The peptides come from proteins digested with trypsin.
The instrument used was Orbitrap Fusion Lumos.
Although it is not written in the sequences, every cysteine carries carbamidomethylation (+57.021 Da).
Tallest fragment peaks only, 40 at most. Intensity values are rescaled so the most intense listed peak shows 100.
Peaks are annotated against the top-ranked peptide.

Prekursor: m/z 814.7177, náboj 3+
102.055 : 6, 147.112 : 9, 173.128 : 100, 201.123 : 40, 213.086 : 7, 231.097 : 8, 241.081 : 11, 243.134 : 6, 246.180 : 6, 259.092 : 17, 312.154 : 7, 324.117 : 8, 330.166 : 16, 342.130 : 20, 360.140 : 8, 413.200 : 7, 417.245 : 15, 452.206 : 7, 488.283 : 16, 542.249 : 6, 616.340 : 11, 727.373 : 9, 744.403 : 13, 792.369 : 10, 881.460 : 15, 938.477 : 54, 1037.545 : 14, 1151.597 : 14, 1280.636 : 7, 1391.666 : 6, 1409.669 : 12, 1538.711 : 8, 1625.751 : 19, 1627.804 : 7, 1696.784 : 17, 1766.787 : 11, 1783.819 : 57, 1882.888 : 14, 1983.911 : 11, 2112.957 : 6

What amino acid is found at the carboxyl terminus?
The residue is lysine (K).

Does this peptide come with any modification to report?
No, nothing to report.

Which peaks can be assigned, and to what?
mz,ion
147.112,y1 +K
246.180,y2 +V
417.245,y4 +GN
488.283,y5 +A
616.340,y6 +Q
744.403,y7 +Q
881.460,y8 +H
938.477,y9 +G
1037.545,y10 +V
1151.597,y11 +N
1280.636,y12 +E
1409.669,y13 +E
1538.711,y14 +E
1625.751,y15 +S
1696.784,y16 +A
1783.819,y17 +S
1882.888,y18 +V
1983.911,y19 +T
2112.957,y20 +E
201.123,b2 +SL
330.166,b3 +E
727.373,y7-NH3
1391.666,y13-H2O
1766.787,y17-NH3
312.154,b3-H2O
542.249,b5-H2O
173.128,a2
213.086,internal-ET-H2O
231.097,internal-ET
241.081,internal-EE-H2O
243.134,internal-LE
259.092,internal-EE
342.130,internal-EET-H2O
360.140,internal-EET
102.055,Imm-E

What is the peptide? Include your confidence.
SLEETVSASEEENVGHQQAGNVK [99%]

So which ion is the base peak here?
The peak at m/z 173.128 comes from a2, that is, the first 2 residues (SL), charge 1+, minus CO.

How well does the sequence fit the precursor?
The computed m/z is 814.7175; the error is therefore +0.3 ppm.

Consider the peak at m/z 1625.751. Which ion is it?
The signal at m/z 1625.751 is annotated y15: the last 15 residues (SEEENVGHQQAGNVK), charge 1+.

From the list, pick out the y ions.
y1, y2, y4, y5, y6, y7, y8, y9, y10, y11, y12, y13, y14, y15, y16, y17, y18, y19 and y20.